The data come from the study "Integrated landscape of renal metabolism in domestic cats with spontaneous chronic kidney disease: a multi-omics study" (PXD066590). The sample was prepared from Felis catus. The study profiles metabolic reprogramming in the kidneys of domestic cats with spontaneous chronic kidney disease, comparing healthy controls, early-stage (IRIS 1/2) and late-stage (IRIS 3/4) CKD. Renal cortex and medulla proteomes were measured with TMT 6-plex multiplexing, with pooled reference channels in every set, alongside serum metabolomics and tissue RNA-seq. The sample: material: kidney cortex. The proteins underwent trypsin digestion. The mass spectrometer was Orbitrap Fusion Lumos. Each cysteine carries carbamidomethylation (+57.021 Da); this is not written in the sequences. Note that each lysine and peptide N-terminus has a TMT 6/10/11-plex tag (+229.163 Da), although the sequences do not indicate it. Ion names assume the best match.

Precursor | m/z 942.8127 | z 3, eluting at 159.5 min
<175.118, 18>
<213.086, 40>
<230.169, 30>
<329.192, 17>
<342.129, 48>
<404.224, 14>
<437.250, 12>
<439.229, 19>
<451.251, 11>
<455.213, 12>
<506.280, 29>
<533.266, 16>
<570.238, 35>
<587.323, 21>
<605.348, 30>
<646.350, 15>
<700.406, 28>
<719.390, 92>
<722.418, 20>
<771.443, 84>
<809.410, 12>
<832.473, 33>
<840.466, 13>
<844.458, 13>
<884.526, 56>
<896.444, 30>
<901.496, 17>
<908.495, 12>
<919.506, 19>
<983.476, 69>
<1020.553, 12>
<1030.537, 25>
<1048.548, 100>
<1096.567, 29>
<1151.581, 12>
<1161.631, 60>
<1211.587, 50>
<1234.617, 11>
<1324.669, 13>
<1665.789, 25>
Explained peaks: 175.118 (y1); 404.224 (y3); 533.266 (y4); 646.350 (y5); 809.410 (y6); 896.444 (y7); 983.476 (y8); 1096.567 (y9); 1211.587 (y10); 1324.669 (y11); 1665.789 (y14); 506.280 (b2); 605.348 (b3); 719.390 (b4); 832.473 (b5); 919.506 (b6); 1048.548 (b7); 1161.631 (b8); 901.496 (b6-H2O); 1030.537 (b7-H2O); 1020.553 (a7); 213.086 (int PD); 342.129 (int PDE); 455.213 (int ELPD); 570.238 (int PDEID); 230.169 (tag ion)
Ranked matches:
1. FEVNISELPDEIDISSYIEQTR (confidence 0.99)
Mods: only the fixed ones
Chemical formula: C122[13C]4H197N28[15N]O44
Theoretical neutral mass: 2825.4174 Da
Intensity explained: 73%
Bonds covered: 17 of 21
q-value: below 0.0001
Order taken from the database: F1-E2, P9-E11, Q20-T21